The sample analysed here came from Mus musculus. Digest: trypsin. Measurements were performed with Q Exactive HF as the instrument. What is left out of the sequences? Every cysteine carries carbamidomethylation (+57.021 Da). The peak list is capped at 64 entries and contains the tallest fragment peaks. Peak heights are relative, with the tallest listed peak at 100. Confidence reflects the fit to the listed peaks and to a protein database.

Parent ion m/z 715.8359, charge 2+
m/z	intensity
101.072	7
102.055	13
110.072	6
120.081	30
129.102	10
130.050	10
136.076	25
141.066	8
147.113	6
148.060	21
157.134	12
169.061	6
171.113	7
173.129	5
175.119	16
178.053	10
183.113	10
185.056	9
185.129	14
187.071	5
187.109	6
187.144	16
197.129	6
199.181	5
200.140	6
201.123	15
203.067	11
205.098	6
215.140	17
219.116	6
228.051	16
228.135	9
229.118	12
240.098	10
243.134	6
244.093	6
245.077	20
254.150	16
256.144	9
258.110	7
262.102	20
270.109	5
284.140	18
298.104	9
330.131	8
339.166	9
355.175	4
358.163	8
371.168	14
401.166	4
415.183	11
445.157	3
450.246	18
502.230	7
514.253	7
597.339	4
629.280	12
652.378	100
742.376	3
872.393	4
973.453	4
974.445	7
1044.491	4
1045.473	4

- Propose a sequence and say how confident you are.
    LADDVDLEQVANE | confident, 99%

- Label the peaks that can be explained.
  immonium Q 101.072
immonium E 102.055
y1-18 130.050
y1 148.060
a2 157.134
b2 185.129
y2-18 244.093
y2-17 245.077
y2 262.102
b4 415.183
b5 514.253
b6 629.280